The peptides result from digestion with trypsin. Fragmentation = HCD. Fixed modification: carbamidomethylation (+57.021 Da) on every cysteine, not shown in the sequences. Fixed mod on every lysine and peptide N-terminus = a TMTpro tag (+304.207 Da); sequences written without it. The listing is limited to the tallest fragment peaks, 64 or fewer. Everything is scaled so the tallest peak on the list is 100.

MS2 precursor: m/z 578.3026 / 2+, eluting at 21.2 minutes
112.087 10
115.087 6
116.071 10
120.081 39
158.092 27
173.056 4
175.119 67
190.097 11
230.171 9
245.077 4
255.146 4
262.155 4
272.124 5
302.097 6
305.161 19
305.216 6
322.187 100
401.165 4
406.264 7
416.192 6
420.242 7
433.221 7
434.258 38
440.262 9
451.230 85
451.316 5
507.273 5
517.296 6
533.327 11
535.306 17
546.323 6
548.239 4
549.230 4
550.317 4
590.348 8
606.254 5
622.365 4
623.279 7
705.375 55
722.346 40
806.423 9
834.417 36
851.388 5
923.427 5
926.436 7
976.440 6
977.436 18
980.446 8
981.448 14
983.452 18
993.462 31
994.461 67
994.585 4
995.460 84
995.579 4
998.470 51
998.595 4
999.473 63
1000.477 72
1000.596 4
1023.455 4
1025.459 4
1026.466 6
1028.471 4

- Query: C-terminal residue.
  Arginine, written R.

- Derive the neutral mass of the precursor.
  The value is 1154.591 Da, the product of (m/z − 1.00728) and 2.

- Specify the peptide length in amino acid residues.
  Peptide length = 7 residues.

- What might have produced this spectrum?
  1. EVGDEFR: 99%

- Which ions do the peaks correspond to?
  322.19 = y2, 451.23 = y3, 175.12 = y1, 705.38 = b4, 722.35 = y6, 120.08 = Imm-F, 434.26 = b1, 834.42 = b5, 158.09 = y1-NH3, 305.16 = y2-NH3, 533.33 = b2, 112.09 = Imm-R-NH3, 806.42 = a5, 590.35 = b3, 623.28 = y5, 433.22 = y3-H2O, 406.26 = a1, 302.10 = int GDE, 305.22 = intact tag, 606.25 = y5-NH3, 272.12 = int VGD, 549.23 = y4-NH3, 173.06 = int GD, 245.08 = int DE, 401.17 = int VGDE

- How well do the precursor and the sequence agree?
  Theory gives m/z 578.3019; the error is then +1.2 ppm.